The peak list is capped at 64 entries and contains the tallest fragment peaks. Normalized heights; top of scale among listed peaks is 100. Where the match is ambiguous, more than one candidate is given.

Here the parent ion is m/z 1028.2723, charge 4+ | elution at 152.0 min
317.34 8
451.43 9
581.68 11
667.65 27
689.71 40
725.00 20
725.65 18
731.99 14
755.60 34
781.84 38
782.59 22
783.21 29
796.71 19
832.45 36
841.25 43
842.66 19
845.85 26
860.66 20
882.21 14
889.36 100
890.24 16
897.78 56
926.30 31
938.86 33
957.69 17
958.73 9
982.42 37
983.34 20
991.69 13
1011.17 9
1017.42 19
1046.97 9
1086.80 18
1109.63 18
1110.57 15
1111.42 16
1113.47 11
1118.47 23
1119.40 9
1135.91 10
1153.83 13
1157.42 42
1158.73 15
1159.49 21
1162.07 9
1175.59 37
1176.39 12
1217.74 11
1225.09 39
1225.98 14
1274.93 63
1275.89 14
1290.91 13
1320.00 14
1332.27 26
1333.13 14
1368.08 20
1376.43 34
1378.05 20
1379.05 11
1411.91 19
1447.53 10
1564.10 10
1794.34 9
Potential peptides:
#1 [+304.2071]-LITETNC[+57.0215]QLWVVEEQSVSQIDGDFEDYK[+304.2071]R, probability 99%
Calculated monoisotopic mass: 4109.0549 Da; Precursor mass error: +1.3 ppm; Intensity explained: 26%; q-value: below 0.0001; Observed mass: 4109.060 Da; Order not fixed by the main ion series: L1-W10, V12-Q15, S18-Q19, G22-R29
Assigned peaks:
ion	m/z
y8++	667.65
y9++	725.00
b10++	782.59
y12++	889.36
y13++	938.86
y14++	982.42
b16++ or b7-H2O	1118.47
b17-H2O++	1158.73
y18++	1225.09
b19++	1274.93

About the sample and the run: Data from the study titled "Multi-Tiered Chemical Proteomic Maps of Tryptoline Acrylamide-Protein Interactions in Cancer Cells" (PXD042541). Species of origin: Homo sapiens. The study maps protein targets of stereochemically defined, alkyne-tagged tryptoline acrylamide electrophiles (stereoprobes) in human cancer cells. It combines protein-directed and cysteine-directed activity-based protein profiling of compound-treated cells. Each run appears to combine several compound treatments in one multiplexed sample. The sample: strain: Ramos; material: cells. Peptides were generated by digestion with trypsin. The fragmentation method was CID. Fragment tolerance: 0.5 m/z.